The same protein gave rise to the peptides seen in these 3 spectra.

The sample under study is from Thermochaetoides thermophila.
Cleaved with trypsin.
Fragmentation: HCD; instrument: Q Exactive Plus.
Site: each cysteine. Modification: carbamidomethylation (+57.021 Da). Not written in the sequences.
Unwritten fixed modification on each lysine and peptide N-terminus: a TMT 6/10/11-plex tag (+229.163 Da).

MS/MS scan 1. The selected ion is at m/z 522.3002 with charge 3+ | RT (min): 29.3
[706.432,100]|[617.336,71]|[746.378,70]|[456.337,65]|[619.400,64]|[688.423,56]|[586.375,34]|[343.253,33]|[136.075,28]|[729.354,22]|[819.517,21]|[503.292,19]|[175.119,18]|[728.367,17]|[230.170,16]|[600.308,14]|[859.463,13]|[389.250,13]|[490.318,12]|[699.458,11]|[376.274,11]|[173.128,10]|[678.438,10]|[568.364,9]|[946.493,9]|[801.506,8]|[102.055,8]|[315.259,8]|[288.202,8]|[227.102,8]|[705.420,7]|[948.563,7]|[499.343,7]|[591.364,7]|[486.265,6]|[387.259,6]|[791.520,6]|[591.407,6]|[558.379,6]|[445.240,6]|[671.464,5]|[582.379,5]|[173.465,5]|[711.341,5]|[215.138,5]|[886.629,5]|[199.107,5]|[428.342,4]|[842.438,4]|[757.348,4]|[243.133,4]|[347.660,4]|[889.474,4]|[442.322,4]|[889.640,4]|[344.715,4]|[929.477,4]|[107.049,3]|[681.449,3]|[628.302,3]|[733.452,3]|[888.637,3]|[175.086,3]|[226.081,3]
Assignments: imm(E) = 102.055, imm(Y) = 136.075, y1 = 175.119, int. TI = 215.138, intact tag = 230.170, int. LE = 243.133, y2 = 288.202, a1 = 315.259, b1 = 343.253, y3 = 389.250, a2 = 428.342, b2 = 456.337, y4-NH3 = 486.265, y4 = 503.292, a3 = 591.407, y5-NH3 = 600.308, y5 = 617.336, b3 = 619.400, a4 = 678.438, b4-H2O = 688.423, b4 = 706.432, y6-H2O = 728.367, y6-NH3 = 729.354, y6 = 746.378, a5 = 791.520, b5-H2O = 801.506, b5 = 819.517, y7-NH3 = 842.438, y7 = 859.463, y8 = 946.493, b6 = 948.563
Sequence: LLYSLENNTIR
How sure: 0.99

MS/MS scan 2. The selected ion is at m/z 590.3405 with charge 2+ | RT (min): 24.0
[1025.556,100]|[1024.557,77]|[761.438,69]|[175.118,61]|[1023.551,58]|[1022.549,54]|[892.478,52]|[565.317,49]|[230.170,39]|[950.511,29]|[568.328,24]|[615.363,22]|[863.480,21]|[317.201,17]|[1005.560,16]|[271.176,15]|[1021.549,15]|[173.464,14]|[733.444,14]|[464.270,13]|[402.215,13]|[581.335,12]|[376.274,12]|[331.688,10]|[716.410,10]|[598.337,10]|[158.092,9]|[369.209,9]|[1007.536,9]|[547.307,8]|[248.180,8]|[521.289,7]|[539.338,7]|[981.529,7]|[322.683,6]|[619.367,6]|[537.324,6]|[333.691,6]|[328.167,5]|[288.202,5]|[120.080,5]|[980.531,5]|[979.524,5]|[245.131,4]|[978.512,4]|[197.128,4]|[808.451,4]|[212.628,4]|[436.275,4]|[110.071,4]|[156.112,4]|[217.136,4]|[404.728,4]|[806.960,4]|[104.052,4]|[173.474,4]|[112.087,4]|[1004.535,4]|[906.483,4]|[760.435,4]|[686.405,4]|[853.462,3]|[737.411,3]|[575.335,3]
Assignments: imm(M) = 104.052, imm(R-NH3) = 112.087, imm(F) = 120.080, y1-NH3 = 158.092, y1 = 175.118, int. PV = 197.128, int. ML-CO = 217.136, intact tag = 230.170, int. ML = 245.131, y2-NH3 = 271.176, y2 = 288.202, b1 = 317.201, int. PVM = 328.167, y3-NH3 = 402.215, a2 = 436.275, b2 = 464.270, a3 = 537.324, b3-H2O = 547.307, b3 = 565.317, precursor-H2O++ = 581.335, y5-NH3 = 598.337, y5 = 615.363, y6 = 716.410, a5 = 733.444, b5 = 761.438, y7 = 863.480, b6 = 892.478, b7 = 1005.560
Sequence: SFTPVMLR
How sure: 0.99

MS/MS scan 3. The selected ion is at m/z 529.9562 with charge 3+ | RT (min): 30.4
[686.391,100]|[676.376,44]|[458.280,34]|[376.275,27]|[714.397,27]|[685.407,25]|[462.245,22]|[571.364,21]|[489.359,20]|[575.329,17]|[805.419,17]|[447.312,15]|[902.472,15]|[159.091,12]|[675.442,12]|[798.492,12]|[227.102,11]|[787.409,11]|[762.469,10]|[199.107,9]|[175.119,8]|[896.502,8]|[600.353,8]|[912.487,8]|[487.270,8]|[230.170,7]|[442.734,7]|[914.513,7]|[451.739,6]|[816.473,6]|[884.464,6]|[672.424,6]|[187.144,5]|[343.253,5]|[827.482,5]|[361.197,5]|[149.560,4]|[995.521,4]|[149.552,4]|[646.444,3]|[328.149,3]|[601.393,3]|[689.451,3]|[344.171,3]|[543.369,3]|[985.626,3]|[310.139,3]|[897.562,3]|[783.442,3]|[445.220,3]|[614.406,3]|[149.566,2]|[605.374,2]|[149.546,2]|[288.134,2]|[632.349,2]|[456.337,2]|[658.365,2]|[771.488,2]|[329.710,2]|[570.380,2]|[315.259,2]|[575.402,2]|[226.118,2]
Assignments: imm(W) = 159.091, y1 = 175.119, int. PE-CO = 199.107, int. PE = 227.102, intact tag = 230.170, int. TW = 288.134, int. PET-H2O = 310.139, a1 = 315.259, int. PET = 328.149, b1 = 343.253, y2-NH3 = 344.171, y2 = 361.197, y7-H2O++ = 442.734, y3-NH3 = 445.220, y7++ = 451.739, b2 = 458.280, y3 = 462.245, a3 = 543.369, b3 = 571.364, y4 = 575.329, y5-H2O = 658.365, y5 = 676.376, b4 = 686.391, b5 = 783.442, y6-H2O = 787.409, y6 = 805.419, y7-H2O = 884.464, y7 = 902.472, b6 = 912.487, b7-H2O = 995.521
Sequence: LDIDPETITWR
How sure: 0.99
Likely interfering peptide: QELNISWLK, charge 3, m/z 530.32; its peaks: y1 = 376.275, b2 = 487.270, y2 = 489.359, b3 = 600.353, y3 = 675.442, b4 = 714.397, y4 = 762.469, b5 = 827.482, b6 = 914.513

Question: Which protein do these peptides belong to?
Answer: C-1-tetrahydrofolate synthase, cytoplasmic (CTHT_0045900, G0S9H4, Chaetomium thermophilum).

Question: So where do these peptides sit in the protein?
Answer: SFTPVMLR (617-624), LDIDPETITWR (650-660), LLYSLENNTIR (952-962).

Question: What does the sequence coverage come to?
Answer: Together they cover 30 out of 1074 residues (3%).